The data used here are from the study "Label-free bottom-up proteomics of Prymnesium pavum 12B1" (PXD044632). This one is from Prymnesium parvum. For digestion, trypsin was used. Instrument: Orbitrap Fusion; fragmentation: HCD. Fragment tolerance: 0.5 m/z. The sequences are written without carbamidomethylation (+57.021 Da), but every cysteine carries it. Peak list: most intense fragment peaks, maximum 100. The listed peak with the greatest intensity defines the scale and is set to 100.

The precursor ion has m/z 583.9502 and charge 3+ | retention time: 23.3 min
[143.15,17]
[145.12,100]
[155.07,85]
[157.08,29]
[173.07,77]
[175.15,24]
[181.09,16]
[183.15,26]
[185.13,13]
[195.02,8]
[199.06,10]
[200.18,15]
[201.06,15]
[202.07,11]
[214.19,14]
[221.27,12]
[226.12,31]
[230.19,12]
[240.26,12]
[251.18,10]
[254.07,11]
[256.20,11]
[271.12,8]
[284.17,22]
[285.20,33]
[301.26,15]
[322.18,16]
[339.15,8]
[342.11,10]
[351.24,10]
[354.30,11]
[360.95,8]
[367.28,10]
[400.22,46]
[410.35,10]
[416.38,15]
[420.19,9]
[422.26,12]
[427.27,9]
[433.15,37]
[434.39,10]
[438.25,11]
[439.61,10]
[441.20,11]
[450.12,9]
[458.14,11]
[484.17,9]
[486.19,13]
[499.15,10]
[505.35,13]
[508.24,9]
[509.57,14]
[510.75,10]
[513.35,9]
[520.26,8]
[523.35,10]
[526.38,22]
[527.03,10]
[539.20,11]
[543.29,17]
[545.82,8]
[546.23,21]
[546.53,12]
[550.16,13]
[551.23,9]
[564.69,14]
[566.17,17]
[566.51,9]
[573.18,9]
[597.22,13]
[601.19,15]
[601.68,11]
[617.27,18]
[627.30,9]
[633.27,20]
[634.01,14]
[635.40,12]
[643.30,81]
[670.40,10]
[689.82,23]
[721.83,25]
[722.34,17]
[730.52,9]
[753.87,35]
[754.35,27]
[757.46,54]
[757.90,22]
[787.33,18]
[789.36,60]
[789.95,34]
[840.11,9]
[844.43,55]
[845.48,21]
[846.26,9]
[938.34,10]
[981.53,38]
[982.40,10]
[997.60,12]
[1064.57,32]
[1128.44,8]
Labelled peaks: 175.15 = y1 +R; 433.15 = y4 +GNS; 546.23 = y5 +I; 643.30 = y6 +P; 730.52 = y7 +S; 787.33 = y8 +G; 844.43 = y9 +G; 981.53 = y10 +H; 1128.44 = y11 +M(+15.99); 564.69 = y11(2+); 633.27 = y12(2+) +H; 689.82 = y13(2+) +L; 753.87 = y15(2+) +GA; 789.36 = y16(2+) +A; 840.11 = y17(2+) +T; 173.07 = b2 +AT; 157.08 = y1-18; 155.07 = b2-18; 226.12 = b3-18; 145.12 = a2; 845.48 = y9+i; 982.40 = y10+i
Leading candidate: ATAGALHM(+15.99)HGGSPIGNSR
Confidence in the match: 0.99
Elemental formula: C71H116N26O24S; Theoretical neutral mass: 1748.8377 Da; Precursor mass error: -5.1 ppm; Explained intensity: 42%; Backbone bonds with an ion: 14 of 17; Measured neutral mass: 1748.829 Da; Order not shown by the fragments: G4-A5, G15-S17